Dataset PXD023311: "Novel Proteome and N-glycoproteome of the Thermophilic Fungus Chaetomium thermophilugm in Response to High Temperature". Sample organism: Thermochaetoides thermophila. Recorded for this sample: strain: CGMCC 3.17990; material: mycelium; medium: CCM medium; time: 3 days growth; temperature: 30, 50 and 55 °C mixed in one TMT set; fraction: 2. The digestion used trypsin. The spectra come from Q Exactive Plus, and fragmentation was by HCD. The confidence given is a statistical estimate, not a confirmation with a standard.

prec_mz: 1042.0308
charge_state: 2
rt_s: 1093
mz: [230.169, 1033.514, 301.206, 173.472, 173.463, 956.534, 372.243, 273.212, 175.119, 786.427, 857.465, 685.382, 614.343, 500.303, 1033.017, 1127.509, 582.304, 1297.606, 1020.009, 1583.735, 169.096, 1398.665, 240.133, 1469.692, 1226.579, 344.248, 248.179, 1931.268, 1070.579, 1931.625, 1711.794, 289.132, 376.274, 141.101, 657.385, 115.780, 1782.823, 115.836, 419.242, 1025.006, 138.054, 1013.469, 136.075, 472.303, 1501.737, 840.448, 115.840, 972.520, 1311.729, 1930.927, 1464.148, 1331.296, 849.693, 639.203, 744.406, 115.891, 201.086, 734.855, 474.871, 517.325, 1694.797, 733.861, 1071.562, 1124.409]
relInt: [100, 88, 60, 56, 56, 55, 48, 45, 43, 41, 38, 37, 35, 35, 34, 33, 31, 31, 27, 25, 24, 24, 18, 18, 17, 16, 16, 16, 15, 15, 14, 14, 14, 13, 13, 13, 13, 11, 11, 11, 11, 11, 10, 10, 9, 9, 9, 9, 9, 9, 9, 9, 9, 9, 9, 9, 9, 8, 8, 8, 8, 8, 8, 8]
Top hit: [TMT6plex]-AAQNATAVNSNTEYLMR
Confidence: 90%
Mods: a TMT 6/10/11-plex tag on the N-terminus
Precursor error: +5.0 ppm
Protein: Uncharacterized protein (CTHT_0033390, G0S5R9)
Residues: 578-594
Species: Chaetomium thermophilum
Measured neutral mass: 2082.047 Da
Fragment assignments:
136.075  imm. Y
175.119  y1
230.169  intact tag
273.212  a1
289.132  y2-NH3
301.206  b1
344.248  a2
372.243  b2
419.242  y3
472.303  a3
500.303  b3
582.304  y4
614.343  b4
657.385  a5
685.382  b5
786.427  b6
857.465  b7
956.534  b8
1013.469  y8
1033.017  prec-H2O²⁺
1033.514  prec-NH3²⁺
1070.579  b9
1127.509  y9
1226.579  y10
1297.606  y11
1398.665  y12
1469.692  y13
1501.737  b13
1583.735  y14
1711.794  y15
1782.823  y16